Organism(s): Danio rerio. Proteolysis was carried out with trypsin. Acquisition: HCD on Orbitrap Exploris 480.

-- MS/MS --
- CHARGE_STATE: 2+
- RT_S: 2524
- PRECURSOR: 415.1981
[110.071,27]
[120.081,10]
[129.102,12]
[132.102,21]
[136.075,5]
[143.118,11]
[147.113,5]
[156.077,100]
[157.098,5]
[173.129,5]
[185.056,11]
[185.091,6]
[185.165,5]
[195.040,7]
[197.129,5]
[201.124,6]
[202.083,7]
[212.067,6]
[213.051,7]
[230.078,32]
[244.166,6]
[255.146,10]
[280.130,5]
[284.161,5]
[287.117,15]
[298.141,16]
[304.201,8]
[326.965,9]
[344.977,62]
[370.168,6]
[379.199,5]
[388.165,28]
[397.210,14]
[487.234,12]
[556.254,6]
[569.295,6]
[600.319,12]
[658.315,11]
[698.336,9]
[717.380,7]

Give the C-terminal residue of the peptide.
Histidine, symbol H.

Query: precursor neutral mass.
(m/z − 1.00728) × 2 = 828.382 Da.

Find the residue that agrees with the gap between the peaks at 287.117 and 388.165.
The peaks are 101.048 apart, matching threonine (T) with residue mass 101.048.

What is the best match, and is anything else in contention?
DNLVTMH
P(correct): 99%
Alternatives: -

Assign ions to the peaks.
| m/z | ion |
|---|---|
| 110.071 | Imm-H |
| 156.077 | y(1) |
| 173.129 | internal VT-28 |
| 201.124 | internal VT |
| 202.083 | a(2) |
| 212.067 | b(2)-18 |
| 213.051 | b(2)-17 |
| 230.078 | b(2) |
| 287.117 | y(2) |
| 388.165 | y(3) |
| 487.234 | y(4) |
| 600.319 | y(5) |

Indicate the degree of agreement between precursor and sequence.
A theoretical m/z of 415.1973 puts the error at +2.0 ppm.

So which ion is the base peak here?
The m/z 156.077 peak is y(1), meaning the last residue (H), charge 1+.